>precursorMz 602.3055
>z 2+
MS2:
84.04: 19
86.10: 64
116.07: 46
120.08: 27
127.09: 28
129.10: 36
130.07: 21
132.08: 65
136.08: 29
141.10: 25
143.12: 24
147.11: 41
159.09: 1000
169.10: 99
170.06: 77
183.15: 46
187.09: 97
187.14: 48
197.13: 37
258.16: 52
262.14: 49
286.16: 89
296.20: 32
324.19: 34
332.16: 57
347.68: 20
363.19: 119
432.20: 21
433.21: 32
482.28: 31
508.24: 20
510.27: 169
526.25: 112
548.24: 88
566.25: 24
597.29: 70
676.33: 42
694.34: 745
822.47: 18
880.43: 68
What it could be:
#1 [-17.0265]-QIVWPAYTDK 99%
Mods: cyclisation to pyroglutamate on the N-terminus
Molecular formula: C58H82N12O16
Error: -0.6 ppm
Explained intensity: 86%
Cleavages seen: 7 of 9
From protein: Small secreted protein (BJF96_g6691, A0A2J8D9Z8)
Taxon: Verticillium dahliae
Neutral mass: 1202.596 Da
Assignments:
- imm. W, 159.09
- y6, 694.34
- b4, 510.27
- y3, 363.19
- y4, 526.25
- int PA, 169.10
- int VW, 286.16
- int PAYTD, 548.24
- y5, 597.29
- y7, 880.43
- imm. L/I, 86.10
- int PAY, 332.16
- int VW-28, 258.16
- y2, 262.14
- y6-18, 676.33
- y1, 147.11
- a2, 197.13
- y1-18, 129.10
- b3, 324.19
- a3, 296.20
- int PAYT, 433.21
- a4, 482.28
- imm. Y, 136.08
- int PA-28, 141.10
- y7-17^2+, 432.20
- y6^2+, 347.68
- y4-18, 508.24
- a1, 84.04

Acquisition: The sample was taken from Verticillium dahliae JR2. Conditions of this sample: strain: JR2; material: mycelium; medium: simulated xylem medium; time: 2 days; extract: GFP pull-down eluate. The protein sample was treated with trypsin for digestion. Spectra from Q Exactive HF. Processing: isotope clusters collapsed and converted to charge 1; other peaks left as measured.